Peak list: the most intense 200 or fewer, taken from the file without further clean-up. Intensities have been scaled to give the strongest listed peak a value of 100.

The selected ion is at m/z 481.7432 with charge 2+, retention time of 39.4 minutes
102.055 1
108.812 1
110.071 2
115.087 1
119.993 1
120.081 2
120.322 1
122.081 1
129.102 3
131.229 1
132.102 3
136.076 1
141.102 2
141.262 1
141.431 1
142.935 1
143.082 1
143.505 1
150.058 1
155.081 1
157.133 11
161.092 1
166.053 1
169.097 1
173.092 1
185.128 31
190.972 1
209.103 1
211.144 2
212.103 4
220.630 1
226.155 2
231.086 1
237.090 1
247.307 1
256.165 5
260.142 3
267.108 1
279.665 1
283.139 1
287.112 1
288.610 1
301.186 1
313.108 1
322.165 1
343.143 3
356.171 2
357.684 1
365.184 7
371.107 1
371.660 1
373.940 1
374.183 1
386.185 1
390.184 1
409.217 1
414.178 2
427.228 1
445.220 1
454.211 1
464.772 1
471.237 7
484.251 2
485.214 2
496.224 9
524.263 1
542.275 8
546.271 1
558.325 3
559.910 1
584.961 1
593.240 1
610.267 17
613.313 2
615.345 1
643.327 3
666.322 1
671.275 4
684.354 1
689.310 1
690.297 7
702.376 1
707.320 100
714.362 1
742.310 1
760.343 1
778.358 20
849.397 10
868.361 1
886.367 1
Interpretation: IAAPNMKAM[Oxidation] 95%
Modifications: oxidation on M9 | Molecular formula: C40H71N11O12S2 | Monoisotopic mass: 961.4725 Da | Mass error: -0.7 ppm | Bonds covered: 8 of 8 | Protein: Structural maintenance of chromosomes protein 1A (SMC1A, Q14683) | Residues the ladder does not order: none
Peak identities: y1-CH4SO = 102.06, internal-AA-CO = 115.09, internal-AP-CO = 141.10, internal-AA = 143.08, a2 = 157.13, y1 = 166.05, internal-AP = 169.10, y2-CH4SO = 173.09, b2 = 185.13, internal-PN = 212.10, y2 = 237.09, b3 = 256.17, internal-MK = 260.14, internal-APN = 283.14, y3-CH4SO = 301.19, internal-PNM = 343.14, y3 = 365.18, internal-NMK = 374.18, internal-APNM = 414.18, internal-NMKA = 445.22, internal-PNMK = 471.24, y4 = 496.22, internal-PNMKA = 542.28, y5-CH4SO = 546.27, y5-NH3 = 593.24, y5 = 610.27, y6-NH3 = 690.30, y6 = 707.32, y7-CH4SO = 714.36, y7 = 778.36, y8 = 849.40

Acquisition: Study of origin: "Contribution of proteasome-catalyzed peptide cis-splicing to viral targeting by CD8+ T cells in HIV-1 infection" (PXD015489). The sample originates from Homo sapiens. Recorded for this sample: strain: CD4.221 HLA-C*03:03 transfectant; material: B cell line cells; treatment: HIV-1 NL4-3 infection; extract: HLA class I-bound peptides (W6/32 immunoprecipitation). The analysis was done without digesting the sample with a protease. The instrument in this experiment was Orbitrap Fusion Lumos.